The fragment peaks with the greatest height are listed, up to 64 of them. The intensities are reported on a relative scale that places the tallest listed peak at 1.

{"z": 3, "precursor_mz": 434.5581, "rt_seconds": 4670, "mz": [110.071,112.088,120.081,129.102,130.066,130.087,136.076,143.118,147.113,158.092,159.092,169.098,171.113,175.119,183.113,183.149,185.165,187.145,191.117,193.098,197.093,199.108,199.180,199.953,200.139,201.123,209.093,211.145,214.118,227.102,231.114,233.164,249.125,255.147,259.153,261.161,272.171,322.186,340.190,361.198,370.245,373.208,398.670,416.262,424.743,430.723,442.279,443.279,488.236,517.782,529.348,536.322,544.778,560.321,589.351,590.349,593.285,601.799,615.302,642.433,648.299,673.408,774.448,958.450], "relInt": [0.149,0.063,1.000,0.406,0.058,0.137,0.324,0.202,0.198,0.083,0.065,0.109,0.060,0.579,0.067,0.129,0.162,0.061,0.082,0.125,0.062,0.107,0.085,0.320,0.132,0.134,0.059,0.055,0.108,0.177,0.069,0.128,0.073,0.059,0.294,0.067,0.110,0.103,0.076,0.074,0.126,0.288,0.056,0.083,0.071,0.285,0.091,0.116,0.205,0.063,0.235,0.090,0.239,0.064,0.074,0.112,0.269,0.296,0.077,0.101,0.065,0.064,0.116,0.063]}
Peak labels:
imm. R-NH3	112.088
y1-NH3	158.092
imm. W	159.092
y1	175.119
b2-NH3	197.093
b2	214.118
y3++	259.153
y2	361.198
y5++	373.208
y6++	430.723
y7++	488.236
y8++	544.778
y9-NH3++	593.285
y9++	601.799
y4-NH3	615.302
Suggested sequence: VNIDDLDRWR
Confidence: firm
Chemical formula: C56H88N18O18 | Calculated mass: 1300.6524 Da | Matched intensity: 31% | Bonds covered: 8 of 9 | Taxon: Tenebrio molitor | Order not fixed by the main ion series: L6-D7

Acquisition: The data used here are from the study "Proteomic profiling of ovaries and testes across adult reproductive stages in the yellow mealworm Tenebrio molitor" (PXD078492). organism=Tenebrio molitor. Sample conditions: material: ovary; time: 1 days post-eclosion. The digestion used trypsin. Fragmentation by HCD; spectra measured on Q Exactive HF.